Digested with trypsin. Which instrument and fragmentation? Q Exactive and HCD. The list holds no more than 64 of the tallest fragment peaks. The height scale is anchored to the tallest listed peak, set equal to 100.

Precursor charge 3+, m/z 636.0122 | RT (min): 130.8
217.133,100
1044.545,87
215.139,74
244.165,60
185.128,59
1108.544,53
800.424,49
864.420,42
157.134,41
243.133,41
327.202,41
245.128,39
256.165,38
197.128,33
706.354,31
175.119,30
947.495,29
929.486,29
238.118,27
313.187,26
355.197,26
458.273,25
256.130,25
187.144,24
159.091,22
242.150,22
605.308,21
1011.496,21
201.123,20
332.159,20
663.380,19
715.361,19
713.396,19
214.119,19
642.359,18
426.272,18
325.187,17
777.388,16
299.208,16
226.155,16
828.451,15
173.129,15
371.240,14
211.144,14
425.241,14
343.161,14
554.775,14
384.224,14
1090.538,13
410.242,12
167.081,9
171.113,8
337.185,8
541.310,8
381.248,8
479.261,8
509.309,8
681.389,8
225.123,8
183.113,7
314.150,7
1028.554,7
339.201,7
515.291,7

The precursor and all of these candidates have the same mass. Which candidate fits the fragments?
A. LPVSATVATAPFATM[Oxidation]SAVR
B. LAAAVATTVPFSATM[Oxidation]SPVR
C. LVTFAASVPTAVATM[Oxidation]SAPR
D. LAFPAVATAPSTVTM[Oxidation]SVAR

LAAAVATTVPFSATM[Oxidation]SPVR, candidate B.

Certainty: very strong
Labelled peaks: 1044.55 y10-CH4SO, 185.13 b2, 1108.54 y10, 800.42 y8-CH4SO, 864.42 y8, 157.13 a2, 327.20 b4, 256.17 b3, 706.35 y6, 175.12 y1, 947.50 y9-CH4SO, 313.19 int(AAAV), 458.27 y4, 242.15 int(AAV), 605.31 y5, 1011.50 y9, 332.16 int(PFS), 713.40 y7-CH4SO, 214.12 int(AAA), 642.36 y6-CH4SO, 426.27 b5, 777.39 y7, 299.21 a4, 371.24 y3, 554.78 y10^2+, 1090.54 y10-H2O, 541.31 y5-CH4SO, 681.39 b8-H2O, 314.15 int(PFS-H2O)